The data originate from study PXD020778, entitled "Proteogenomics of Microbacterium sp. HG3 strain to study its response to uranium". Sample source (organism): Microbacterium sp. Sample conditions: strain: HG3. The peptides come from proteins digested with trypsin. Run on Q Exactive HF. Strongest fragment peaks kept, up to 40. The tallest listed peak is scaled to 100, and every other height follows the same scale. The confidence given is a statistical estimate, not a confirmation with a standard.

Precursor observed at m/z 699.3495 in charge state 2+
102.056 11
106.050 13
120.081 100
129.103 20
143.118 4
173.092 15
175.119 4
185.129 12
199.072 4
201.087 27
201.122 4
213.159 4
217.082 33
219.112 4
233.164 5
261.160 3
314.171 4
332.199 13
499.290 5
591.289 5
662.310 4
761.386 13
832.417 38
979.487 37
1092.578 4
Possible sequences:
1) DFKEAAVAFLAES [99%]
Molecular formula: C64H96N14O21; Theoretical neutral mass: 1396.6874 Da; Error: -2.1 ppm; Cleavages seen: 7 of 12; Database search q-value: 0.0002; Measured neutral mass: 1396.684 Da; Order not fixed by the main ion series: D1-A5, A11-E12
Fragment assignments: 106.050 = y1, 591.289 = b5, 662.310 = b6, 761.386 = b7, 832.417 = b8, 979.487 = b9, 1092.578 = b10, 217.082 = y2-H2O, 173.092 = int. EA-CO, 185.129 = int. LA, 201.087 = int. EA, 219.112 = int. AF, 233.164 = int. FL-CO, 261.160 = int. FL, 314.171 = int. LAE, 332.199 = int. AFL, 102.056 = Imm-E, 120.081 = Imm-F